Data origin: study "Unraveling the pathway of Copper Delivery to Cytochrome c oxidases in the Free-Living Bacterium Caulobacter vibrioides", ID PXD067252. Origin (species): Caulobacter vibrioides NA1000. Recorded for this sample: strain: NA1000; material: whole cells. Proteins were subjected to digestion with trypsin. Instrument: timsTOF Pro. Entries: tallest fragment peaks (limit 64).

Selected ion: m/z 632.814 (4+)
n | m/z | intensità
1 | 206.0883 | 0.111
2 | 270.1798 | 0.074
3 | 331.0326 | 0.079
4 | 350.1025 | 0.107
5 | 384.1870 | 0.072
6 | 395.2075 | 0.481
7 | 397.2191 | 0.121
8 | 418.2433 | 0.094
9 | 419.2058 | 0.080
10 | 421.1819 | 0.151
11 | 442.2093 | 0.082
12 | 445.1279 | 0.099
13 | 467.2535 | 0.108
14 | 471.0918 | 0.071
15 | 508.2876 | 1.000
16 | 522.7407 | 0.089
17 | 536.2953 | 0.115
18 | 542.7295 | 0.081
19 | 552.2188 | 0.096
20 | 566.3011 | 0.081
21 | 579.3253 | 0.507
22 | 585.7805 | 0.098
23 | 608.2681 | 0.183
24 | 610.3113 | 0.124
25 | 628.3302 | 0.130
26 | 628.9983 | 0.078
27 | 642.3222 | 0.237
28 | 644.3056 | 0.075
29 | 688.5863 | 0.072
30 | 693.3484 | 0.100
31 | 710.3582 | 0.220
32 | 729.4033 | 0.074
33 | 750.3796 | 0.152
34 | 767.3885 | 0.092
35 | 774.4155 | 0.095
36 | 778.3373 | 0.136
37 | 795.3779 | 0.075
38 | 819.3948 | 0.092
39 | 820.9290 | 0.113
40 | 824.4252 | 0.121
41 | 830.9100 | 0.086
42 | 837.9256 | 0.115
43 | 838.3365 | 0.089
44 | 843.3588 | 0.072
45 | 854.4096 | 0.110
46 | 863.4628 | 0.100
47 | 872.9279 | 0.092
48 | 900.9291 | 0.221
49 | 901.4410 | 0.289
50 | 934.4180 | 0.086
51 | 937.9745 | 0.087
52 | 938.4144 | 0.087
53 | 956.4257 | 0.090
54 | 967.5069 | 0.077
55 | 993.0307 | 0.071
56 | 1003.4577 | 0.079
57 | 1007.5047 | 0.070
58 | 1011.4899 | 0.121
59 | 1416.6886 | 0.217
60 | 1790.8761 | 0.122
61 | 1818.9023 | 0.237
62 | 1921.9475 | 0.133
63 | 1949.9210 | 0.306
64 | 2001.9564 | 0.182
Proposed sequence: LVDEHVGLPEGHMLFSGMALGYR (0.90)
Modifications: none | Molecular formula: C113H174N30O32S2 | Explained intensity: 46% | Bonds covered: 10 of 22 | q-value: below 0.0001 | Species: Caulobacter vibrioides | Observed mass: 2527.227 Da
Assigned peaks: 270.18: internal VGL, 395.21: y3, 419.21: y8-NH3 2+, 421.18: internal PEGH, 508.29: y4, 579.33: y5, 642.32: b12 2+, 693.35: b6, 710.36: y6, 750.38: b7, 767.39: y7, 837.93: b15 2+, 854.41: y8, 863.46: b8, 900.93: b17-H2O 2+, 1818.90: b17, 1949.92: b18